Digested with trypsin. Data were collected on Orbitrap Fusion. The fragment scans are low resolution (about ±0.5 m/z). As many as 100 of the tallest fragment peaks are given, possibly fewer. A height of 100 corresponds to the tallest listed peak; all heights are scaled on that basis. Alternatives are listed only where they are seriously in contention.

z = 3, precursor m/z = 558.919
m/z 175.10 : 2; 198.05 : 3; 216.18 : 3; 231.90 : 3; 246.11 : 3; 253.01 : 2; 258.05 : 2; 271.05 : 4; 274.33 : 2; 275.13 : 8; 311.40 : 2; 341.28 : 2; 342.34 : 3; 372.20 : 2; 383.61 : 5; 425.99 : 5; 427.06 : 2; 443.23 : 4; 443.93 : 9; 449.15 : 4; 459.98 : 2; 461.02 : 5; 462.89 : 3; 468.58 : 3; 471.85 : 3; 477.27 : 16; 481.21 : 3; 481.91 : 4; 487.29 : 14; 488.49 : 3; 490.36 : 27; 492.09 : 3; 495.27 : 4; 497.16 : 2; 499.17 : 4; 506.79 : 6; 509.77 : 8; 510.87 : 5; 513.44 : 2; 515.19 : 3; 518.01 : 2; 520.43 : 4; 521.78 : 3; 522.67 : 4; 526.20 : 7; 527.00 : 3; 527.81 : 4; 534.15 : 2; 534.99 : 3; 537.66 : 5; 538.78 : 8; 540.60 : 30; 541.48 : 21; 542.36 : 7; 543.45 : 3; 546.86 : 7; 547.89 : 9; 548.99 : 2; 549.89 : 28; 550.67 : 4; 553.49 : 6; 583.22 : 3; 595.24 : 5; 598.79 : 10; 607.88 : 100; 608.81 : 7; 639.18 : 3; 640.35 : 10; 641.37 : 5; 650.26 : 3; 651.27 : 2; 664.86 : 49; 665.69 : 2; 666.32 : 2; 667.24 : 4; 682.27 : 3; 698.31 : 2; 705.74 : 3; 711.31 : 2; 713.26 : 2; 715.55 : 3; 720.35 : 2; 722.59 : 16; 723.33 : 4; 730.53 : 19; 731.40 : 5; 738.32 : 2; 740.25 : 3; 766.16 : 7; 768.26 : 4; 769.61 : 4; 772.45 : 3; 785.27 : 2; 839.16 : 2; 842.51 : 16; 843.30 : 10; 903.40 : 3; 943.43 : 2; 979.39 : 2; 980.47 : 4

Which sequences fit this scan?
GSAMNPVDHPHGGGEGR
Posterior probability: 99%
Lower-ranked matches: none

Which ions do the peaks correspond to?
175.10 y(1), 216.18 b(3), 487.29 y(14) 3+, 598.79 y(12)-H2O 2+, 607.88 y(12) 2+, 640.35 b(7)-NH3, 641.37 b(7)-NH3 isotope, 664.86 y(13) 2+, 722.59 b(15) 2+, 730.53 y(14) 2+, 772.45 b(8), 903.40 y(9)

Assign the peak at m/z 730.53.
The annotation at m/z 730.53 is y(14) 2+, which stands for the last 14 residues (MNPVDHPHGGGEGR), charge 2+.

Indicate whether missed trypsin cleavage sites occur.
Zero.